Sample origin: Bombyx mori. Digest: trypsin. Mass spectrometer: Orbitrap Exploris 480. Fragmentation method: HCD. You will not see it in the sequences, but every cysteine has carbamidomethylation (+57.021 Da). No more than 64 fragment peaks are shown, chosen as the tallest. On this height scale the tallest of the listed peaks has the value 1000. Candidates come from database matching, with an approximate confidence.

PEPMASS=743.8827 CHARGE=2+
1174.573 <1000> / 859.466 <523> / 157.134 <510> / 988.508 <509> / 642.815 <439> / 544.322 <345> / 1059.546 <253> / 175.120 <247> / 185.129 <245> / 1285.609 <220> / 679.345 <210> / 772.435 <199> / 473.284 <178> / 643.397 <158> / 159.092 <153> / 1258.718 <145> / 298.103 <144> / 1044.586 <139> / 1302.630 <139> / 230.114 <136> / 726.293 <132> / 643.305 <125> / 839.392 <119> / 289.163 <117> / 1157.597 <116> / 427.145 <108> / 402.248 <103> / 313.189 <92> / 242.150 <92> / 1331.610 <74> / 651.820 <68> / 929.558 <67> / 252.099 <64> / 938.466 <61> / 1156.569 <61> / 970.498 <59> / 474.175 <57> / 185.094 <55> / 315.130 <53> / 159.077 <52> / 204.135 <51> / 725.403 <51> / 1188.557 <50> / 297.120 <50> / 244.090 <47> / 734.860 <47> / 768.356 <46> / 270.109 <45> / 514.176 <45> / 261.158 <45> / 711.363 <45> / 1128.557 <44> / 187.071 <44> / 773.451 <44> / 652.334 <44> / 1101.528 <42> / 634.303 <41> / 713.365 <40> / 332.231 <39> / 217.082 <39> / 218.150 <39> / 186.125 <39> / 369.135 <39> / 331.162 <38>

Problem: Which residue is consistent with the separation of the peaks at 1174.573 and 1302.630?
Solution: The spacing of 128.057 matches glutamine (Q), whose residue mass is 128.059.

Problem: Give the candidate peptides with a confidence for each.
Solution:
1) ALQN[Deamidated]AESEVAALNR | 99%

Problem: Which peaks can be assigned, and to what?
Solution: 1174.573 [y11]; 859.466 [y8]; 157.134 [a2]; 988.508 [y9]; 642.815 [y12-H2O 2+]; 544.322 [y5]; 1059.546 [y10]; 175.120 [y1]; 185.129 [b2]; 1285.609 [y12-NH3]; 772.435 [y7]; 473.284 [y4]; 643.397 [y6]; 1302.630 [y12]; 643.305 [y12-NH3 2+]; 289.163 [y2]; 402.248 [y3]; 313.189 [b3]; 242.150 [internal LQ]; 651.820 [y12 2+]; 1156.569 [y11-H2O]; 970.498 [y9-H2O]; 315.130 [internal QN[Deamidated]A]; 159.077 [internal N[Deamidated]A-CO]; 187.071 [internal N[Deamidated]A]; 217.082 [internal ES]